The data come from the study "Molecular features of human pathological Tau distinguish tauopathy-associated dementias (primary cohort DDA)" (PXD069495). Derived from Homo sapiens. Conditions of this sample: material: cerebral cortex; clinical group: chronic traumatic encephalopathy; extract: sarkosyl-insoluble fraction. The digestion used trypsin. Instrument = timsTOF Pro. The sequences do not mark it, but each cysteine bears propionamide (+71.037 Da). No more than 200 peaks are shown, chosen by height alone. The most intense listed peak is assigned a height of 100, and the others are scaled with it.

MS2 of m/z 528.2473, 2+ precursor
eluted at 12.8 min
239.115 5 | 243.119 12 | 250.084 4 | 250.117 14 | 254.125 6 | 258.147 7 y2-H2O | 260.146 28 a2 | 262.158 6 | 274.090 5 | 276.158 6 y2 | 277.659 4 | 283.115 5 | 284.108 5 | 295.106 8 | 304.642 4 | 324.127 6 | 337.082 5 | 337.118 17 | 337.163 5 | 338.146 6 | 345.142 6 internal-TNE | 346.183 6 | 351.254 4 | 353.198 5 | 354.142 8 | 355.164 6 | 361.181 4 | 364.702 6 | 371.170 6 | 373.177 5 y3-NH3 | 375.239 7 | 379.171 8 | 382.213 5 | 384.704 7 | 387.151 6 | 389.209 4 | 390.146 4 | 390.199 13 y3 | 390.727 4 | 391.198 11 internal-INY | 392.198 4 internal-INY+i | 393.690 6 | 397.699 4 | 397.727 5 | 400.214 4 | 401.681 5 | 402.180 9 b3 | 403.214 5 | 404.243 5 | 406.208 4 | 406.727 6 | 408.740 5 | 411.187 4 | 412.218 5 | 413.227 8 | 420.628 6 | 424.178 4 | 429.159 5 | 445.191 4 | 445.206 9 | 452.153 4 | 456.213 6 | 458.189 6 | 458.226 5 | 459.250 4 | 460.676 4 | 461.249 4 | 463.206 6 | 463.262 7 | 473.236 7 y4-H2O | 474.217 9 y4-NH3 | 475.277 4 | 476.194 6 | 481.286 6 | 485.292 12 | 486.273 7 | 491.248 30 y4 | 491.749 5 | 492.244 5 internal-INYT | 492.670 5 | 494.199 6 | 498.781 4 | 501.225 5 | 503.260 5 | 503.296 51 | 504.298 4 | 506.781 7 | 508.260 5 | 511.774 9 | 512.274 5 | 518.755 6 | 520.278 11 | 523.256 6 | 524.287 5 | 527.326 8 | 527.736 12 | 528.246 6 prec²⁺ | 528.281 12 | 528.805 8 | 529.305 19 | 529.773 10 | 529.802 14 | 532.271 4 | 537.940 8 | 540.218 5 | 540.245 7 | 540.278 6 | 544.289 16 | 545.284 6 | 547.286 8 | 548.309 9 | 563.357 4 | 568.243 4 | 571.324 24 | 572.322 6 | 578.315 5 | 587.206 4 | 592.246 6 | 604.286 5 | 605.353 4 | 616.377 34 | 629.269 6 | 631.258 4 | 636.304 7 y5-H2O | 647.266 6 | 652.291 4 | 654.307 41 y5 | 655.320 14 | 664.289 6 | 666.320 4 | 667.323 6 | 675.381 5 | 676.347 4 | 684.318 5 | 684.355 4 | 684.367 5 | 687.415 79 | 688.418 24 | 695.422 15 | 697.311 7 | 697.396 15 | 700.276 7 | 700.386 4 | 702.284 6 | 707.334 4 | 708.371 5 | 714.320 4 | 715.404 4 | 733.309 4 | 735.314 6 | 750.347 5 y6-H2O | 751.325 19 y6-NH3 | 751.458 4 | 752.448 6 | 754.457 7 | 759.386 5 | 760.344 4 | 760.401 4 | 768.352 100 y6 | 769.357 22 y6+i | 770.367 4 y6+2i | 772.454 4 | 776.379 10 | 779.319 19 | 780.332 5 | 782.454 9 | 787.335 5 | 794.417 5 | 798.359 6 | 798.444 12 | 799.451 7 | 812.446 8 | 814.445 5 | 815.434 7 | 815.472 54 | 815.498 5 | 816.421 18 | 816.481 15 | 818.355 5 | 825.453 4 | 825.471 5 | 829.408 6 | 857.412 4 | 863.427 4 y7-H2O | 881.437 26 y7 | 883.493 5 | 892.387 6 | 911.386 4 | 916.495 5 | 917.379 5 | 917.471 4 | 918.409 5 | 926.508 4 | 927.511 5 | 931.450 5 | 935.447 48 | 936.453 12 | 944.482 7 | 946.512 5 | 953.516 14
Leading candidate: CINYTNEK
Estimated probability: 99%
Mods: only the fixed ones | Precursor mass error: +4.5 ppm | Share of listed intensity explained: 21% | Termini: one end was not made by the enzyme